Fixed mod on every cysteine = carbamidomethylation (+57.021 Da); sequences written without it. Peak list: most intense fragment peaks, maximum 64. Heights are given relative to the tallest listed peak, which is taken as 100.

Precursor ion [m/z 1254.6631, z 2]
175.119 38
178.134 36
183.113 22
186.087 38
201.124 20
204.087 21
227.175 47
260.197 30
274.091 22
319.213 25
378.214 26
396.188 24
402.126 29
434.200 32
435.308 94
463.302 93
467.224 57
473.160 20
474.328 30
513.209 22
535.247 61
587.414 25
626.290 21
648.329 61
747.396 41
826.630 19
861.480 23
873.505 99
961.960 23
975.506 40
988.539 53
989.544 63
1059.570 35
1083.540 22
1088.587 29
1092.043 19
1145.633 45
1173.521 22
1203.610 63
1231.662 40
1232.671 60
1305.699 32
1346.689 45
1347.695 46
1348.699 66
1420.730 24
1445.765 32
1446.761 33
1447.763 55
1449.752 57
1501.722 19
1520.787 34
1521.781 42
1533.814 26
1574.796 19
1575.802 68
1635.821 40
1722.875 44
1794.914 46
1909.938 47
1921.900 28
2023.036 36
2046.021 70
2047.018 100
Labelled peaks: y2+ +LK at 260.197, y4+ +TL at 474.328, y5+ +L at 587.414, y8+ +GND at 873.505, y9+ +D at 988.539, y10+ +A at 1059.570, y12+ +FV at 1305.699, y13+ +D at 1420.730, y14+ +I at 1533.814, y18+ at 2046.021, y19++ +H at 1092.043, b2+ +II at 227.175, b4+ +VH at 463.302, b8+ at 975.506, b9+ +I at 1088.587, b10+ +D at 1203.610, b12+ +FV at 1449.752, b13+ +A at 1520.787, b14+ +D at 1635.821, b17+ +GND at 1921.900, a4+ at 435.308, internal DGND at 402.126, internal PNWD at 513.209, internal PNWDI at 626.290, y9+ iso1 at 989.544, b13+ iso1 at 1521.781, y18+ iso1 at 2047.018
Sequence: IIVHPNWDIDFVADGNDLTLLK
How sure: 0.99
Competing matches: none in contention
Modified residues: none | Chemical formula: C116H178N28O34 | Calculated mass: 2507.3060 Da | Precursor mass error: +2.2 ppm | Backbone bonds with an ion: 12 of 21 | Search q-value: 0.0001 | From protein: Proproteinase E-like (LOC115590847, A0A671WFH4) | Protein positions: 107-128 | Taxon: Sparus aurata | Order taken from the database: P5-D8, F11-V12, G15-D17, T19-L20, L21-K22
Likely co-fragmented peptide: EVGQALDAFEVDSGVGAIVITGSDR (2+), giving y1+ at 175.119, y4+ at 434.200, y5+ at 535.247, y6+ at 648.329, y7+ at 747.396, y13+ at 1231.662, y14+ at 1346.689, y15+ at 1445.765, y16+ at 1574.796

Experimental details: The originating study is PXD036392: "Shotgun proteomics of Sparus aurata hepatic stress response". The analysed material came from Sparus aurata. Conditions of this sample: material: liver; trial: overcrowding; time: 54 days. The proteins had been digested by trypsin. Recorded on Q Exactive.